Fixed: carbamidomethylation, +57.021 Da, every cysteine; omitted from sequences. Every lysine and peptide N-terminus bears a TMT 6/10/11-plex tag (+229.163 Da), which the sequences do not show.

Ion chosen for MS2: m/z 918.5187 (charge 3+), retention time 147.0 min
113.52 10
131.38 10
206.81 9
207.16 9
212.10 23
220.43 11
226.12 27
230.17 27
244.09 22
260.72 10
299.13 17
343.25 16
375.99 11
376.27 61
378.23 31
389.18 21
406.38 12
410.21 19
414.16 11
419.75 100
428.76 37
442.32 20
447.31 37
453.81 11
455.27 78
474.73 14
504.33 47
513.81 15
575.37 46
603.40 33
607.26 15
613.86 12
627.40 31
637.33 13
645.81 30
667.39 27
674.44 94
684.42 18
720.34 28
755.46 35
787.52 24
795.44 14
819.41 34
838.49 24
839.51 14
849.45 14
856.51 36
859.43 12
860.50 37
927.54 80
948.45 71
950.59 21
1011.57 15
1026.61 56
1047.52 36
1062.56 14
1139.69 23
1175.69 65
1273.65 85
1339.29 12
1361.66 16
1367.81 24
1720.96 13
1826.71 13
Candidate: LVGQGATAVLLDLPNSDGEVQAK, probability 0.99
Formula: C115[13C]8H207N29[15N]2O39
Calculated mass: 2752.5377 Da
Matched intensity: 46%
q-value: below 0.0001
Taxon: Felis catus
Precursor neutral mass: 2752.534 Da
Residues the ladder does not order: G3-Q4, L11-D12, P14-N15, S16-D17, G18-E19
Peak annotations: y1 (376.27), y2 (447.31), y3 (575.37), y4 (674.44), y6 (860.50), y8 (1062.56), y10 (1273.65), y10^2 (637.33), b1 (343.25), b2 (442.32), b4 (627.40), b5 (684.42), b6 (755.46), b7 (856.51), b8 (927.54), b9 (1026.61), b10 (1139.69), b12 (1367.81), b5-NH3 (667.39), b7-H2O (838.49), internal PN (212.10), internal PNS (299.13), internal PNSD (414.16), cleaved tag (230.17)

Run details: organism=Felis catus. Conditions of this sample: material: kidney cortex. Digest: trypsin. Mass spectrometer used: Orbitrap Fusion Lumos.